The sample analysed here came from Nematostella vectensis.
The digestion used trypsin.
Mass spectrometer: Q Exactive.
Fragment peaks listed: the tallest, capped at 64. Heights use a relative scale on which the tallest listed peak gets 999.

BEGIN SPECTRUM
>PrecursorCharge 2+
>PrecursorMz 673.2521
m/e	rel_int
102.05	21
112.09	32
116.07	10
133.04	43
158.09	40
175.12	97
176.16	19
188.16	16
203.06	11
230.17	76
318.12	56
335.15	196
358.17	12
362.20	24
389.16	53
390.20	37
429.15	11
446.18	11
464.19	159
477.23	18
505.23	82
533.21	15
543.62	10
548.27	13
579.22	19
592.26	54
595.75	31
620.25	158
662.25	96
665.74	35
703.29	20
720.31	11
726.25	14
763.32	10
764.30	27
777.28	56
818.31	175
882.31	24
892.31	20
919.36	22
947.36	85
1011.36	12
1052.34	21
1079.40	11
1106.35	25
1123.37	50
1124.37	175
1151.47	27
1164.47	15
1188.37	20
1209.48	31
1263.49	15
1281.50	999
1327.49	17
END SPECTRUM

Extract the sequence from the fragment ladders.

Precursor m/z = 673.2521, charge = 2+, neutral mass = 1344.490 Da.

The y series goes from the C-terminus, and its starting value is water plus a proton (19.018):
y1 175.12: +156.10 = R
y2 335.15: +160.03 = C(+57.02)
y3 464.19: +129.04 = E
y4 579.22: +115.03 = D
y5 726.25: +147.03 = M(+15.99)
Gap from the last y ion to MH+: 619.25 = a gap, left open

With a proton (1.007) as the starting point, the b ladder from the N-terminus reads:
b1 390.20: +389.19 = C(+57.02) with the terminal +229.16
b2 505.23: +115.03 = D
b3 620.25: +115.02 = D
b5 882.31: +262.06 = possibly D + M(+15.99) (order not shown)
b6 1011.36: +129.05 = E
Subtract the last b ion from the whole peptide (MH+, less water): 316.13 = possibly C(+57.02) + R (order not shown)

The peptide assignment is [+229.1629]-C[+57.0215]DDM[+15.9949]DEC[+57.0215]R, for which the calculated mass is 1344.495 Da.

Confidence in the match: almost certain
Peak assignments: 102.05 [immonium E] | 112.09 [immonium R-NH3] | 133.04 [immonium C(cam)] | 158.09 [y1-NH3] | 175.12 [y1] | 230.17 [whole tag] | 318.12 [y2-NH3] | 335.15 [y2] | 362.20 [a1] | 390.20 [b1] | 446.18 [y3-H2O] | 464.19 [y3] | 477.23 [a2] | 505.23 [b2] | 579.22 [y4] | 592.26 [a3] | 620.25 [b3] | 662.25 [y5-CH4SO] | 703.29 [b4-CH4SO] | 726.25 [y5] | 777.28 [y6-CH4SO] | 818.31 [b5-CH4SO] | 882.31 [b5] | 892.31 [y7-CH4SO] | 947.36 [b6-CH4SO] | 1011.36 [b6]